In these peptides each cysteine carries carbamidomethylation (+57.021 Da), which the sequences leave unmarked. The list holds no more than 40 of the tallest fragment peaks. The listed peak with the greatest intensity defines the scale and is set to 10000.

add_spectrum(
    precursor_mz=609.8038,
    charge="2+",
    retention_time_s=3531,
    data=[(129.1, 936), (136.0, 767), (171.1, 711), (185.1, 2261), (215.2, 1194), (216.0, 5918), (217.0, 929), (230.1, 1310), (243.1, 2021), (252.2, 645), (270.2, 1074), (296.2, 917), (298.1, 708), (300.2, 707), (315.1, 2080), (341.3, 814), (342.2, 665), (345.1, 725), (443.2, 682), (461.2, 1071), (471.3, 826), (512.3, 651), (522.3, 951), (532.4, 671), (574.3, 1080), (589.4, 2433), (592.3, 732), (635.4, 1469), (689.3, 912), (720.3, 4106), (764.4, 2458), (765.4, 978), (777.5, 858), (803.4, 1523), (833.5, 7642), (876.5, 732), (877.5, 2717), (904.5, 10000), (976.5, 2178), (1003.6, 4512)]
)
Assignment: TNVALMCMLR(+10.01), firm
Mods: a heavy SILAC label on R10
Chemical formula: C43[13C]6H89N11[15N]4O14S3
Monoisotopic mass: 1217.5958 Da
Bonds covered: 6 of 9
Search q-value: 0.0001
Taxon: Homo sapiens
Order not fixed by the main ion series: T1-N2, C7-L9
Annotated peaks: y1 185.1; y4 589.4; y5 720.3; y6 833.5; y7 904.5; y8 1003.6; b2 216.0; b3 315.1; b3-NH3 298.1; a5 471.3

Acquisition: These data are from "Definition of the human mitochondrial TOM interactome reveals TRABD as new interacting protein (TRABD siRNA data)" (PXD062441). This sample is of Homo sapiens origin. The sample: strain: HEK293 Flp-In T-REx; material: whole cell lysate; medium: SILAC DMEM high glucose with 10% dialyzed FBS; time: 72 h after siRNA transfection; silac mix: TRABD siRNA versus non-targeting siRNA. The proteins had been digested by trypsin. Instrument and fragmentation method: Orbitrap Ascend, HCD. Fragment tolerance: 0.5 m/z.